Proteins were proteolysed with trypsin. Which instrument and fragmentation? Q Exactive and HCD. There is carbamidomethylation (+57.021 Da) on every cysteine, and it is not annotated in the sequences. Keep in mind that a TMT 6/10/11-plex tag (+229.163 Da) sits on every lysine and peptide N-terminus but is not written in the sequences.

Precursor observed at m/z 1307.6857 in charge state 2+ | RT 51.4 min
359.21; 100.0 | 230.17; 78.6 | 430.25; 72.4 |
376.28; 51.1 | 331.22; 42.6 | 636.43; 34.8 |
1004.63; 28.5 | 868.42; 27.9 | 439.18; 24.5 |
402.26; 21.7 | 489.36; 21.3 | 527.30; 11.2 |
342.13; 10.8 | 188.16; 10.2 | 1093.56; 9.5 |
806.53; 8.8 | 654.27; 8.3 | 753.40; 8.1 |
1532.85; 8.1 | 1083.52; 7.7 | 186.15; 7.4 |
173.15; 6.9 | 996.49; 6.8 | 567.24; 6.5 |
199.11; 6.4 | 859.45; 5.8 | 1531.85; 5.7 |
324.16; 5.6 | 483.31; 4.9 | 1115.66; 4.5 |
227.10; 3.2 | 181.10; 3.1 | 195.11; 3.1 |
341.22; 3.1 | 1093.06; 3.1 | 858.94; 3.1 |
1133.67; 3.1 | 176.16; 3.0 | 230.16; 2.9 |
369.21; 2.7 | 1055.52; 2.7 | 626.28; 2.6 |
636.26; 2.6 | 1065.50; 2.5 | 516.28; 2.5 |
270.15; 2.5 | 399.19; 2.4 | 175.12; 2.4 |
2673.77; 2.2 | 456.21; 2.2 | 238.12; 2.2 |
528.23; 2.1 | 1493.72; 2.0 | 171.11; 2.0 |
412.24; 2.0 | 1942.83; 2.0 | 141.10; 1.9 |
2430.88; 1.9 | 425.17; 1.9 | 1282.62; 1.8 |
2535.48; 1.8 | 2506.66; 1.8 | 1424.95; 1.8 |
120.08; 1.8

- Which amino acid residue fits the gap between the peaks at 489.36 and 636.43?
  The gap equals 147.07 and corresponds to phenylalanine (F), which has a residue mass of 147.07.

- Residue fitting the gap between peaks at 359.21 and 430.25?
  Measured gap 71.04 versus residue mass 71.04: a match to alanine (A).

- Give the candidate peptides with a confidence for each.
  EAPPEDQSPTAEEPTGIFLK
Confidence in the match: secure, 99%

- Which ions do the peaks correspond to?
  imm. F at 120.08; int. GI at 171.11; int. PT-H2O at 181.10; int. PP at 195.11; int. PT at 199.11; int. PE at 227.10; cleaved tag at 230.17; int. PTA at 270.15; int. PPE at 324.16; a1 at 331.22; int. PED at 342.13; b1 at 359.21; int. PTGI at 369.21; y1 at 376.28; int. PTAE at 399.19; a2 at 402.26; b2-H2O at 412.24; b2 at 430.25; int. PPED at 439.18; y2 at 489.36; b3 at 527.30; int. PTAEE at 528.23; int. PPEDQ at 567.24; y3 at 636.43; int. PPEDQS at 654.27; b5 at 753.40; y5 at 806.53; b6 at 868.42; b7 at 996.49; y7 at 1004.63; a8 at 1055.52; b8-H2O at 1065.50; b8 at 1083.52; y18++ at 1093.06; y8-H2O at 1115.66; y8 at 1133.67; y12 at 1531.85; y12 M+1 at 1532.85